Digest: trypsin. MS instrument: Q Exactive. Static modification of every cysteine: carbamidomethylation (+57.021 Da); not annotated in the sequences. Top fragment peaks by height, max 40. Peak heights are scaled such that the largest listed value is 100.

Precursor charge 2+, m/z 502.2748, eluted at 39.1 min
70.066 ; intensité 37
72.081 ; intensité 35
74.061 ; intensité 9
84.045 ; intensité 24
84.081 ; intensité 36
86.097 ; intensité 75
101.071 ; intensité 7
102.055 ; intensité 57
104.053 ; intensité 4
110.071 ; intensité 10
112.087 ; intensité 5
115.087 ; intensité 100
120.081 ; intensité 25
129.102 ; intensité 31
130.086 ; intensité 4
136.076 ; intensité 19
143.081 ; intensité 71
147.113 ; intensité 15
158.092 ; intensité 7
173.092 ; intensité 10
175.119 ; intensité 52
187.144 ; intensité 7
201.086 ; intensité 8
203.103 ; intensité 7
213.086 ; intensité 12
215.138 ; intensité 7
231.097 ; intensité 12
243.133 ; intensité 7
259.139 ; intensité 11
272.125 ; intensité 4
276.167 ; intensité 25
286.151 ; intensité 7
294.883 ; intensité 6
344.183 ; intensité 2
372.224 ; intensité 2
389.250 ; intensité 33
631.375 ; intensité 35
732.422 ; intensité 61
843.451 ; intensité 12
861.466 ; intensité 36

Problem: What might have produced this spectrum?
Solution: AAETELLTR
Probability: 0.99

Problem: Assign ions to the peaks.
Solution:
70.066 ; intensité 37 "none"
72.081 ; intensité 35 "none"
74.061 ; intensité 9 "immonium T"
84.045 ; intensité 24 "immonium E-H2O"
84.081 ; intensité 36 "none"
86.097 ; intensité 75 "immonium L/I"
101.071 ; intensité 7 "none"
102.055 ; intensité 57 "immonium E"
104.053 ; intensité 4 "none"
110.071 ; intensité 10 "none"
112.087 ; intensité 5 "immonium R-NH3"
115.087 ; intensité 100 "a2"
120.081 ; intensité 25 "none"
129.102 ; intensité 31 "none"
130.086 ; intensité 4 "none"
136.076 ; intensité 19 "none"
143.081 ; intensité 71 "b2"
147.113 ; intensité 15 "none"
158.092 ; intensité 7 "y1-NH3"
173.092 ; intensité 10 "int AE-CO"
175.119 ; intensité 52 "y1"
187.144 ; intensité 7 "int LT-CO"
201.086 ; intensité 8 "int AE"
203.103 ; intensité 7 "int ET-CO"
213.086 ; intensité 12 "int ET-H2O"
215.138 ; intensité 7 "int LT"
231.097 ; intensité 12 "int ET"
243.133 ; intensité 7 "int EL"
259.139 ; intensité 11 "y2-NH3"
272.125 ; intensité 4 "b3"
276.167 ; intensité 25 "y2"
286.151 ; intensité 7 "none"
294.883 ; intensité 6 "none"
344.183 ; intensité 2 "int TEL"
372.224 ; intensité 2 "y3-NH3"
389.250 ; intensité 33 "y3"
631.375 ; intensité 35 "y5"
732.422 ; intensité 61 "y6"
843.451 ; intensité 12 "y7-H2O"
861.466 ; intensité 36 "y7"